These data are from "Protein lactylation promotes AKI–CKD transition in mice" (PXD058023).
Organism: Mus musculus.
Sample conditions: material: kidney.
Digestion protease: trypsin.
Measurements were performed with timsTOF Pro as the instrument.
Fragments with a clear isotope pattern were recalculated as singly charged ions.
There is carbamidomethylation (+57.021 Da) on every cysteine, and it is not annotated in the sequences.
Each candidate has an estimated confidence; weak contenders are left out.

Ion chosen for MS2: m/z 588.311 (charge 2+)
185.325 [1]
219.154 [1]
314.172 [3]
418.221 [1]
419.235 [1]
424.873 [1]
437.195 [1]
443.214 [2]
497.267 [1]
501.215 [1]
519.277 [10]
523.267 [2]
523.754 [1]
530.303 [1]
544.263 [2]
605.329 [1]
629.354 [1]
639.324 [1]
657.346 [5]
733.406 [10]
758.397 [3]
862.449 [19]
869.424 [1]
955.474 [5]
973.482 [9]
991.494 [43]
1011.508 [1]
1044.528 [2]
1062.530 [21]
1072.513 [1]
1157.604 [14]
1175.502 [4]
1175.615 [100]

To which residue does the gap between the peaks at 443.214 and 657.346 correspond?
The gap is 214.132, which matches lysine (K) with hydroxyisobutyrylation, residue mass 214.132.

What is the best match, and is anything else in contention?
LAEEK[hydroxyisobutyryl]TEAAK
How sure: 90%

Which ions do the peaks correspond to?
b3 at 314.172, b4 at 443.214, y5 at 519.277, internal AEEK[hydroxyisobutyryl] at 544.263, a5 at 629.354, b5 at 657.346, y6 at 733.406, b6 at 758.397, y7 at 862.449, b7-H2O at 869.424, y8-H2O at 973.482, y8 at 991.494, b9-H2O at 1011.508, y9-H2O at 1044.528, y9 at 1062.530, parent at 1175.615

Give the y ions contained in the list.
y5, y6, y7, y8 and y9.

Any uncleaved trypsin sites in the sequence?
Missed cleavages: none.